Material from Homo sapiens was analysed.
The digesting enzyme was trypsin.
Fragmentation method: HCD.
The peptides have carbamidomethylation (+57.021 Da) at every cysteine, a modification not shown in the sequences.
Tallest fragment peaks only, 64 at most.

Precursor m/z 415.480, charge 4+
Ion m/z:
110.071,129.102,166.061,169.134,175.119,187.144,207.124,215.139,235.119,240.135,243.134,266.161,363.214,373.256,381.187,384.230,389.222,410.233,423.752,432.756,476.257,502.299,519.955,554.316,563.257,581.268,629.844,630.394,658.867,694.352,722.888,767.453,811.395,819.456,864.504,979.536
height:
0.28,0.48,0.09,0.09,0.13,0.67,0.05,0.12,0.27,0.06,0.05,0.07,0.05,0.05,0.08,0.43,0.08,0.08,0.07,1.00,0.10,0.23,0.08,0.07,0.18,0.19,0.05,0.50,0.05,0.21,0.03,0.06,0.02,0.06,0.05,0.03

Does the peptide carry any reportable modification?
No, none to report.

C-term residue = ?
Arginine, symbol R.

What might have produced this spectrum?
1) TLEAHKDPHKEVVR (near certain)

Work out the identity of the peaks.
mz,ion
110.071,imm(H)
175.119,y1
187.144,a2
207.124,PH-CO internal
215.139,b2
235.119,PH internal
243.134,LE internal
266.161,HK internal
363.214,PHK internal
373.256,y3
381.187,HKD internal
384.230,y6^2+
423.752,y7-H2O^2+
432.756,y7^2+
502.299,y4
519.955,y13^3+
554.316,y9^2+
630.394,y5
722.888,y12^2+
767.453,y6
864.504,y7
979.536,y8

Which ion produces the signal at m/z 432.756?
m/z 432.756 is assigned as y7^2+, that is, the last 7 residues (PHKEVVR), charge 2+.

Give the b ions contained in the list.
b2.